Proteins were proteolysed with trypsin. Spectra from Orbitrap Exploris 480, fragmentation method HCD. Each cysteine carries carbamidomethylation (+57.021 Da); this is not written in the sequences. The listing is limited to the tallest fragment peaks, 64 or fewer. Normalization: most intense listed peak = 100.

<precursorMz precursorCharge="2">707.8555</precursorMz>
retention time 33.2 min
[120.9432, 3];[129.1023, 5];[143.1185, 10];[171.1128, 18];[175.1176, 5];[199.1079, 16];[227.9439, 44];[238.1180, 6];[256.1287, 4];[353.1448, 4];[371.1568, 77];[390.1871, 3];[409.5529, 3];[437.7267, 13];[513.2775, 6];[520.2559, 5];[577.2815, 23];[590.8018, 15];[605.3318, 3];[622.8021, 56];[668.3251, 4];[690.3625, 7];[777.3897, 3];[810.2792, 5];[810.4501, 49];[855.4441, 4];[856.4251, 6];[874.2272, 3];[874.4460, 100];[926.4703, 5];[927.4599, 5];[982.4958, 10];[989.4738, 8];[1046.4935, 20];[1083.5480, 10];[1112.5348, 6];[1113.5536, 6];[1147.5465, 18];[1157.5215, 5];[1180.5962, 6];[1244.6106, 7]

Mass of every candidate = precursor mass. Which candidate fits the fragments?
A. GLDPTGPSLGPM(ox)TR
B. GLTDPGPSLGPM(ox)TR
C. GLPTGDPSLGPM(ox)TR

Option C, GLPTGDPSLGPM(ox)TR. Matched fragment ions of the b and y series: 10 for A, 10 for B and 12 for C.

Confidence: 99%
Annotated peaks: a2 143.1185, b2 171.1128, y1 175.1176, int. PT 199.1079, int. PTG-H2O 238.1180, int. PTG 256.1287, int. PTGD 371.1568, y8²⁺ 437.7267, y5-CH4SO 513.2775, y4 520.2559, y5 577.2815, y12-CH4SO²⁺ 590.8018, y12²⁺ 622.8021, y6 690.3625, y7 777.3897, y8-CH4SO 810.4501, y8 874.4460, y10-CH4SO 982.4958, y9 989.4738, y10 1046.4935, y11-CH4SO 1083.5480, y11 1147.5465, y12-CH4SO 1180.5962